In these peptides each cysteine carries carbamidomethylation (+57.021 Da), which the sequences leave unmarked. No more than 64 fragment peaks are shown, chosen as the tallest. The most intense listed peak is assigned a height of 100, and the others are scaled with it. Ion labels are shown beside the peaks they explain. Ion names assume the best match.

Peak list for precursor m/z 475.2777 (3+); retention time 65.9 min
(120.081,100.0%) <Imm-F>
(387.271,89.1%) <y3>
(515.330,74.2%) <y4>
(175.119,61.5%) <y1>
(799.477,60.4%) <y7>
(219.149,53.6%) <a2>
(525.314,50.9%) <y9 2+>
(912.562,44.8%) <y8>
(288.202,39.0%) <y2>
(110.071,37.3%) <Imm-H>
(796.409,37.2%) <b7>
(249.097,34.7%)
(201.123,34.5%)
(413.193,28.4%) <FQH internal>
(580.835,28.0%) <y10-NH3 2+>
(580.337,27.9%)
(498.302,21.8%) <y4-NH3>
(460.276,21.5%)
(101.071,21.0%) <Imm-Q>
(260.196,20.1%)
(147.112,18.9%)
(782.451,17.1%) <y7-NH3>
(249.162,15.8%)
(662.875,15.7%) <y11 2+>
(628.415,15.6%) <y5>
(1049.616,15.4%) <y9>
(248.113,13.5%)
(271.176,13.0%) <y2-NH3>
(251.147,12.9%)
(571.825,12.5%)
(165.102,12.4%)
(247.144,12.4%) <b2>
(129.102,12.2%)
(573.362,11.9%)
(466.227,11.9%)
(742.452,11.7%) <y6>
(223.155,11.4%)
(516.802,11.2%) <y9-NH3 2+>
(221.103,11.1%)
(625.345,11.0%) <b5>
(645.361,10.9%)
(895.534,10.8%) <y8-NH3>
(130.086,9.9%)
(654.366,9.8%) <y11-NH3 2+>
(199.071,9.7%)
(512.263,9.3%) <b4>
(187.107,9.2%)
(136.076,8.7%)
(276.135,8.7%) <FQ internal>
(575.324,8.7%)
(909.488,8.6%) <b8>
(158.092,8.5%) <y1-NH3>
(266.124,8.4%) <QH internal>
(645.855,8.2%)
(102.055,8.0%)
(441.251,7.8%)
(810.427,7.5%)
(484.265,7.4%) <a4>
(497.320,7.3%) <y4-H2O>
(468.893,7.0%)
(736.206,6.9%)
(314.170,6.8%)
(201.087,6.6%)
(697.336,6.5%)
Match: VFQHLGNLQVLR (very high)
Mods: none
Molecular formula: C65H106N20O16
Matched intensity: 70%
Cleavages seen: 11 of 11
Protein match: Leucine-rich repeat-containing protein 15 (LRRC15, Q8TF66)
Measured neutral mass: 1422.811 Da
Order taken from the database: none

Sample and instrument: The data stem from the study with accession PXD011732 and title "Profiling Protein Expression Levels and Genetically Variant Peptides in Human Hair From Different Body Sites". The origin of the sample is Homo sapiens. Protease used: trypsin. These are HCD spectra acquired on Q Exactive.